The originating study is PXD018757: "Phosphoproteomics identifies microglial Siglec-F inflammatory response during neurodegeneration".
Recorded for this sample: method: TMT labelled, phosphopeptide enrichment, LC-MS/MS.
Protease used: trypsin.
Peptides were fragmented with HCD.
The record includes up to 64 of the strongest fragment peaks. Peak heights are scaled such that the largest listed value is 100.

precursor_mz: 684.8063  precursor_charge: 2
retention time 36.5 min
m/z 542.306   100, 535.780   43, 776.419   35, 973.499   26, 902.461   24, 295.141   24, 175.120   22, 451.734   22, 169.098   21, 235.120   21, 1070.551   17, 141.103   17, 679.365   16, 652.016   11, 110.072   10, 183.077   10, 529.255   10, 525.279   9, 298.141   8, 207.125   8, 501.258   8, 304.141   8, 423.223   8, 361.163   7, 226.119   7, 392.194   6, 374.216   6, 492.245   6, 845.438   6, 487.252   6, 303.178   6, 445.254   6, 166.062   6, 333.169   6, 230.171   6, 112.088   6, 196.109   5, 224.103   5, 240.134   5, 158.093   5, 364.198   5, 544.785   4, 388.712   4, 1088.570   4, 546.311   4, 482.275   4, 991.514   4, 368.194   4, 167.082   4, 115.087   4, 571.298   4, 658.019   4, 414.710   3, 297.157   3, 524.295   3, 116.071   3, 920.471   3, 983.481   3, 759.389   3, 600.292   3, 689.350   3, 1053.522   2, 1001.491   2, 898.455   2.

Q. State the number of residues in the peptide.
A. Its length is 14 residues.

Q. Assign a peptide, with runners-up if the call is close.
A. [+42.0106]-SAPAGS[+79.9663]PHPAAGAR
Confidence in the match: secure, 99%

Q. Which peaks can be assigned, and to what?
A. 542.31 y6; 535.78 y12-H3PO4++; 776.42 y8; 973.50 y11-H3PO4; 902.46 y10-H3PO4; 175.12 y1; 451.73 y10-H3PO4++; 169.10 int. AP; 235.12 int. PH; 1070.55 y12-H3PO4; 141.10 int. AP-CO; 679.37 y7; 110.07 Imm-H; 183.08 b2-H2O; 525.28 y6-NH3; 298.14 b3; 207.13 int. PH-CO; 423.22 y9-H3PO4++; 226.12 int. PAG; 374.22 y4; 845.44 y9-H3PO4; 487.25 y11-H3PO4++; 303.18 y3; 445.25 y5; 112.09 Imm-R-NH3; 240.13 int. APA; 158.09 y1-NH3; 388.71 y8++; 368.19 int. PAAGA; 571.30 y13-H3PO4++; 297.16 int. APAG; 759.39 y8-NH3

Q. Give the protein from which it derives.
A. SEC24 homolog B, COPII coat complex component (Sec24b, Q80ZX0), residues 2 to 15.